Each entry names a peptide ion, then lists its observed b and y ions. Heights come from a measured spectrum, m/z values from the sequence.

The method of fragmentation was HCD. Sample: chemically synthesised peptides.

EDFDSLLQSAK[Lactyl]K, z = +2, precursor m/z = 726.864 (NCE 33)
    147.11(21%) [y1]
    245.08(47%) [b2]
    347.23(55%) [y2]
    392.15(4%) [b3]
    418.27(25%) [y3]
    505.30(74%) [y4]
    507.17(4%) [b4]
    594.20(4%) [b5]
    633.36(54%) [y5]
    662.34(1%) [y11 2+]
    707.29(7%) [b6]
    746.44(100%) [y6]
    859.52(36%) [y7]
    946.56(49%) [y8]
    1061.58(44%) [y9]
    1208.65(16%) [y10]
    1323.68(4%) [y11]

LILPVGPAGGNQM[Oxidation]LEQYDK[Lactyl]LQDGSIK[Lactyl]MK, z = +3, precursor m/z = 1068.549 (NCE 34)
    147.11(28%) [y1]
    227.18(100%) [b2]
    278.15(31%) [y2]
    340.26(26%) [b3]
    478.27(75%) [y3]
    591.35(17%) [y4]
    593.40(13%) [b6]
    678.39(12%) [y5]
    735.41(47%) [y6]
    850.43(57%) [y7]
    978.49(49%) [y8]
    1091.58(44%) [y9]
    1264.67(13%) [b13]
    1291.69(18%) [y10]
    1406.72(20%) [y11]

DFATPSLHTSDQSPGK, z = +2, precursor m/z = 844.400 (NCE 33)
    147.11(21%) [y1]
    204.13(17%) [y2]
    263.10(100%) [b2]
    301.19(100%) [y3]
    334.14(78%) [b3]
    388.22(20%) [y4]
    435.19(18%) [b4]
    478.73(9%) [y9 2+]
    516.28(18%) [y5]
    627.31(48%) [y12 2+]
    631.30(6%) [y6]
    677.83(18%) [y13 2+]
    718.34(20%) [y7]
    819.38(33%) [y8]
    956.44(31%) [y9]
    1069.53(13%) [y10]
    1156.56(16%) [y11]
    1172.52(7%) [b11]
    1253.61(96%) [y12]
    1354.66(8%) [y13]

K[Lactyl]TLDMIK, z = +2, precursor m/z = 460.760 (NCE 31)
    147.11(100%) [y1]
    260.20(33%) [y2]
    265.64(1%) [b4 2+]
    302.17(39%) [b2]
    331.16(5%) [b5 2+]
    387.71(1%) [b6 2+]
    391.24(35%) [y3]
    415.26(10%) [b3]
    506.26(32%) [y4]
    530.28(39%) [b4]
    619.35(87%) [y5]
    661.32(13%) [b5]
    720.40(98%) [y6]
    774.41(2%) [b6]

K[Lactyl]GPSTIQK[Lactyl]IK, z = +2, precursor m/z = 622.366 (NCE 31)
    147.11(100%) [y1]
    258.14(72%) [b2]
    260.20(16%) [y2]
    355.20(17%) [b3]
    401.76(4%) [y6 2+]
    442.23(1%) [b4]
    460.31(14%) [y3]
    493.80(65%) [y8 2+]
    522.31(7%) [y9 2+]
    588.37(17%) [y4]
    656.36(1%) [b6]
    701.46(20%) [y5]
    784.42(8%) [b7]
    802.50(47%) [y6]
    889.54(33%) [y7]
    984.54(5%) [b8]
    986.59(78%) [y8]
    1043.61(62%) [y9]
    1097.62(2%) [b9]

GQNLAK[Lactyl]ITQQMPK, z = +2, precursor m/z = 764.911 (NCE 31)
    147.11(100%) [y1]
    186.09(88%) [b2]
    244.17(60%) [y2]
    300.13(92%) [b3]
    375.21(29%) [y3]
    413.21(35%) [b4]
    484.25(27%) [b5]
    503.26(16%) [y4]
    523.29(2%) [y8 2+]
    615.35(1%) [y10 2+]
    631.32(7%) [y5]
    672.37(29%) [y11 2+]
    684.37(28%) [b6]
    732.37(42%) [y6]
    797.45(9%) [b7]
    845.45(10%) [y7]
    1045.57(15%) [y8]
    1116.61(17%) [y9]
    1285.66(9%) [b11]
    1343.74(3%) [y11]

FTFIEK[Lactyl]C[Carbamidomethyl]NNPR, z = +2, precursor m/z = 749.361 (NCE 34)
    175.12(67%) [y1]
    249.12(72%) [b2]
    272.17(100%) [y2]
    386.21(24%) [y3]
    396.19(19%) [b3]
    500.26(37%) [y4]
    509.28(5%) [b4]

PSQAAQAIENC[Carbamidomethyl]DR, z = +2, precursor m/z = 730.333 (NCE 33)
    175.12(39%) [y1]
    185.09(17%) [b2]
    290.15(4%) [y2]
    313.15(53%) [b3]
    384.19(43%) [b4]
    439.20(1%) [y7 2+]
    450.18(8%) [y3]
    455.22(23%) [b5]
    564.22(31%) [y4]
    583.28(10%) [b6]
    638.29(2%) [y11 2+]
    654.32(11%) [b7]
    693.26(52%) [y5]
    767.40(3%) [b8]
    806.35(59%) [y6]
    877.38(96%) [y7]
    1005.44(75%) [y8]
    1076.48(100%) [y9]
    1147.52(77%) [y10]
    1275.57(18%) [y11]
    1285.55(2%) [b12]
    1362.61(31%) [y12]

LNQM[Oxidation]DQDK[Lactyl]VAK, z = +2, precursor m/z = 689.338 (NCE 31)
    147.11(60%) [y1]
    218.15(100%) [y2]
    228.13(38%) [b2]
    317.22(32%) [y3]
    356.19(25%) [b3]
    503.23(8%) [b4]
    517.33(23%) [y4]
    575.77(10%) [y9 2+]
    618.26(4%) [b5]
    632.36(19%) [y5]
    632.80(3%) [y10 2+]
    746.31(4%) [b6]
    760.42(27%) [y6]
    861.34(6%) [b7]
    875.45(45%) [y7]
    1022.48(44%) [y8]
    1061.46(1%) [b8]
    1150.54(14%) [y9]
    1160.53(5%) [b9]
    1264.58(4%) [y10]

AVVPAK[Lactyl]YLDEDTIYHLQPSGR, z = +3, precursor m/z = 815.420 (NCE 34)
    171.11(100%) [b2]
    175.12(25%) [y1]
    232.14(4%) [y2]
    270.18(12%) [b3]
    319.17(3%) [y3]
    397.72(19%) [y7 2+]
    416.23(96%) [y4]
    479.25(14%) [y8 2+]
    544.28(43%) [y5]
    586.31(7%) [y10 2+]
    657.37(48%) [y6]
    708.35(9%) [y12 2+]
    765.86(11%) [y13 2+]
    794.43(71%) [y7]
    822.40(30%) [y14 2+]
    903.94(33%) [y15 2+]
    957.49(75%) [y8]
    1003.99(18%) [y16 2+]
    1039.51(18%) [y17 2+]
    1070.57(11%) [y9]
    1088.04(33%) [y18 2+]
    1137.57(10%) [y19 2+]
    1171.62(18%) [y10]
    1286.65(15%) [y11]
    1415.69(19%) [y12]
    1530.72(22%) [y13]
    1643.80(20%) [y14]
    1806.87(6%) [y15]

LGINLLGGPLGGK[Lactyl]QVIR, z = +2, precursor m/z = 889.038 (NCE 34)
    171.11(5%) [b2]
    175.12(15%) [y1]
    284.20(5%) [b3]
    288.20(4%) [y2]
    387.27(2%) [y3]
    398.24(24%) [b4]
    511.32(13%) [b5]
    515.33(2%) [y4]
    520.32(2%) [y9 2+]
    624.41(1%) [b6]
    681.43(1%) [b7]
    715.45(2%) [y5]
    772.47(5%) [y6]
    829.49(14%) [y7]
    942.57(2%) [y8]
    1039.63(24%) [y9]
    1062.63(3%) [b12]
    1096.65(23%) [y10]
    1153.67(100%) [y11]
    1266.75(43%) [y12]
    1379.84(10%) [y13]
    1493.88(3%) [y14]